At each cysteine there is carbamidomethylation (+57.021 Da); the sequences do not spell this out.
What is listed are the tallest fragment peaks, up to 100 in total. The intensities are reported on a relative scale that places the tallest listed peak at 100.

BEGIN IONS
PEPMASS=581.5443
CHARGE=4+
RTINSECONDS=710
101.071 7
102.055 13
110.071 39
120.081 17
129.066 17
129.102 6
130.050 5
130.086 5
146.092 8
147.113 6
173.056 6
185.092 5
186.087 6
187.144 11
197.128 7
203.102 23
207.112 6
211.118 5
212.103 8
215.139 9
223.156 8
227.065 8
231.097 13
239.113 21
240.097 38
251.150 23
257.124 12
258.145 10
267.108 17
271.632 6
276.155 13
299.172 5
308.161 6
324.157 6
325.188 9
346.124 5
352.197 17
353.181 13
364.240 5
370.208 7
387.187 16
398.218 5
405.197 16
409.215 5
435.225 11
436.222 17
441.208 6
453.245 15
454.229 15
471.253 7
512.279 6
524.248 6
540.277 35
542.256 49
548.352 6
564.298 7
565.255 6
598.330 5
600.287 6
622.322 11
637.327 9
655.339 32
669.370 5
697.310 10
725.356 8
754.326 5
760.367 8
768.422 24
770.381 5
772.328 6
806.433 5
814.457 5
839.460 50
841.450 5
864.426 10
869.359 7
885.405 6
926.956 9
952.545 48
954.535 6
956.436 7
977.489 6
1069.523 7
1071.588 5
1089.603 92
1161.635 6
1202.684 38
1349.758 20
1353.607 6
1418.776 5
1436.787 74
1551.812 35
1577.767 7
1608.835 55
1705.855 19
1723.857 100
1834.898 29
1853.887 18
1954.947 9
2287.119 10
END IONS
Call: QQLTEDGDSFLHLAIIHEEK (firm, 99%)
Modified residues: none
Theoretical neutral mass: 2322.1492 Da
Error: -0.5 ppm
Share of listed intensity explained: 76%
Bond coverage: 18 of 19
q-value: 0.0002
Observed mass: 2322.148 Da
Annotated peaks: 1723.857: y(15)+, 1089.603: y(9)+, 1436.787: y(12)+, 1608.835: y(14)+, 839.460: y(7)+, 542.256: y(4)+, 952.545: y(8)+, 110.071: immonium H, 1202.684: y(10)+, 240.097: b(2)-NH3+, 1551.812: y(13)+, 655.339: y(5)+, 1834.898: y(16)-H2O+, 768.422: y(6)+, 203.102: y(3)++, 251.150: int LH, 239.113: b(2)-H2O+, 1349.758: y(11)+, 1705.855: y(15)-H2O+, 352.197: b(3)-H2O+, 120.081: immonium F, 267.108: int HE, 405.197: y(3)+, 387.187: y(3)-H2O+, 454.229: b(4)-NH3+, 453.245: b(4)-H2O+, 353.181: b(3)-NH3+, 276.155: y(2)+, 102.055: immonium E, 231.097: int TE, 257.124: b(2)+, 187.144: int LT-CO, 697.310: b(6)-H2O+, 258.145: y(2)-H2O+, 215.139: int LT, 637.327: y(5)-H2O+, 926.956: y(16)++, 223.156: int LH-CO, 471.253: b(4)+, 101.071: a(1)+, 370.208: b(3)+, 197.128: int LT-H2O, 869.359: b(8)-H2O+, 173.056: int DG, 129.102: y(1)-H2O+, 1353.607: b(12)-H2O+, 977.489: y(17)++, 147.113: y(1)+, 524.248: y(4)-H2O+, 271.632: y(4)++, 130.086: y(1)-NH3+, 1418.776: y(12)-H2O+, 346.124: int TED, 398.218: int FLH, 1071.588: y(9)-H2O+

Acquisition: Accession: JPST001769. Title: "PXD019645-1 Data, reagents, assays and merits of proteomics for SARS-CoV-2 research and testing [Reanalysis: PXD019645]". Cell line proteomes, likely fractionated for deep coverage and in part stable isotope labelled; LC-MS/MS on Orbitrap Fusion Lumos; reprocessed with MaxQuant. Digested with trypsin. Mass spectrometer: Orbitrap Fusion Lumos.